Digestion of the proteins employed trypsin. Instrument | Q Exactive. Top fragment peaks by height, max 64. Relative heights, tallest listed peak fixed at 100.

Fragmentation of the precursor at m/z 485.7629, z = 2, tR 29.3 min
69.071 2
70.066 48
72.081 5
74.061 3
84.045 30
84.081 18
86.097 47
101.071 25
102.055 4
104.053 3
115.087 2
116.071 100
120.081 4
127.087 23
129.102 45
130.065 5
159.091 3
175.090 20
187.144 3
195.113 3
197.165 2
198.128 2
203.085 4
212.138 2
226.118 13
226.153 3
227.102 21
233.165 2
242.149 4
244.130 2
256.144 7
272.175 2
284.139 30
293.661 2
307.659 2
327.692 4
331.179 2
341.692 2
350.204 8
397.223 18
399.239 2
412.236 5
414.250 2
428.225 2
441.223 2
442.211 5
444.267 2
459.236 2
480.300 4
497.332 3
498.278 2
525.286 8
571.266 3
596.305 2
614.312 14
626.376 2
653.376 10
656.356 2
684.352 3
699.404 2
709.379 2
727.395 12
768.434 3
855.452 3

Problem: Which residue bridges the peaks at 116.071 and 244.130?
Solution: The interval measures 128.059 and matches glutamine (Q), residue mass 128.059.

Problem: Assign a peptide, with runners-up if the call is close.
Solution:
1. AMKPWIQP (prob. 98%)

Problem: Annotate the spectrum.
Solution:
70.066  imm P
84.045  imm Q-17
84.081  imm K-17
86.097  imm L/I
101.071  imm Q
104.053  imm M
116.071  y1
159.091  imm W
175.090  a2
203.085  b2
226.118  y2-18
226.153  KP internal
227.102  y2-17
242.149  IQ internal
244.130  y2
256.144  PW-28 internal
284.139  PW internal
307.659  b5^2+
331.179  b3
397.223  PWI internal
412.236  KPW internal
596.305  b5-18
614.312  b5
699.404  a6
709.379  b6-18
727.395  b6
768.434  y6
855.452  b7

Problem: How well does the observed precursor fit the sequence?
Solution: The expected m/z is 485.7626, making the error +0.7 ppm.

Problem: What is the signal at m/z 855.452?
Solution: m/z: 855.452 | Ion: b7 | Description: the first 7 residues (AMKPWIQ), charge 1+

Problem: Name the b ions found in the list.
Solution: b2, b3, b5, b6 and b7.

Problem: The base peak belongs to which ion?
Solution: The annotation at m/z 116.071 is y1, which stands for the last residue (P), charge 1+.